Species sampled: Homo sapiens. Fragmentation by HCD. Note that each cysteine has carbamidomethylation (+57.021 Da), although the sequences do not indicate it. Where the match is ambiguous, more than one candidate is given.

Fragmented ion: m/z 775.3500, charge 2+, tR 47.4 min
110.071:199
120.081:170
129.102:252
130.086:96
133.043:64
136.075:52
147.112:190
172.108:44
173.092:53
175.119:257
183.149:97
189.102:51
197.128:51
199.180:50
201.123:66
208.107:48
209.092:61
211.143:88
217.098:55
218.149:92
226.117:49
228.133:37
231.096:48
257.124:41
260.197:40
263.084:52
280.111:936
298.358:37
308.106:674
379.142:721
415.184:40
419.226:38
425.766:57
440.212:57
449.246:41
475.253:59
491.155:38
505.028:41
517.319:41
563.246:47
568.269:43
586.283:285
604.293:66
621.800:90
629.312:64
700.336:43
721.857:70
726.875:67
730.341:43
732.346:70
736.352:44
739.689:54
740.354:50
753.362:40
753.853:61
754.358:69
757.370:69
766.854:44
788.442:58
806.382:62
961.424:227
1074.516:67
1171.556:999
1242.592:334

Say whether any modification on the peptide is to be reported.
No, nothing to report.

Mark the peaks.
{"147.112": "y1", "218.149": "y2", "475.253": "y5", "604.293": "y6", "732.346": "y7", "961.424": "y9", "1171.556": "y11", "586.283": "y11^2", "1242.592": "y12", "621.800": "y12^2", "308.106": "b2", "379.142": "b3", "129.102": "y1-18", "130.086": "y1-17", "201.123": "y2-17", "415.184": "y8-18^2", "133.043": "a1", "280.111": "a2", "183.149": "internal PI-28", "211.143": "internal PI", "228.133": "internal IN", "440.212": "internal PIND", "568.269": "internal PINDQ", "120.081": "imm(F)"}

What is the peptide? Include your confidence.
CFAPINDQEGAEAK, 0.99